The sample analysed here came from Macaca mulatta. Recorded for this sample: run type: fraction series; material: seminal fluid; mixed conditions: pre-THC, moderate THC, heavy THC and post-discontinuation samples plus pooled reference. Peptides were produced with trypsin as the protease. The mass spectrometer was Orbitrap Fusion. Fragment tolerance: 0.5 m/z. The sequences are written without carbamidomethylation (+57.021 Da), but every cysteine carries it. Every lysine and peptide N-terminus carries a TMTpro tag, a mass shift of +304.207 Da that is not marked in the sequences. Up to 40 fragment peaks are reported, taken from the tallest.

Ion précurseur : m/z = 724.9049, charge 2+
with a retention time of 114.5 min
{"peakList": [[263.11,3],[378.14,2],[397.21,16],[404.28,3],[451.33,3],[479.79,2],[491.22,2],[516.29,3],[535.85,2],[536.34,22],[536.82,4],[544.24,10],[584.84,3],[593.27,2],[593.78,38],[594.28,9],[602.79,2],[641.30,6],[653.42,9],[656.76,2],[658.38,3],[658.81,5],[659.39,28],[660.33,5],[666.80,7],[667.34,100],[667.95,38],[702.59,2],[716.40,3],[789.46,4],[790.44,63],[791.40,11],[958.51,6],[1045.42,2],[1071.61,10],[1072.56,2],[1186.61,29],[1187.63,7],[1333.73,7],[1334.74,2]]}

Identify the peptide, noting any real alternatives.
VSEGLPALDFP
Est. probability: 99%
Alternatives: none found

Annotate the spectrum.
263.11  y2
378.14  y3
404.28  b1
544.24  y5-H2O
641.30  y6-H2O
659.39  b4-H2O or y6
790.44  b5
791.40  b5 iso1
1045.42  y10
1071.61  b8
1072.56  b8 iso1
1186.61  b9
1187.63  b9 iso1
1333.73  b10
1334.74  b10 iso1

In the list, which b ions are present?
b1, b5, b8, b9 and b10.

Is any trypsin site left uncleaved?
It has none.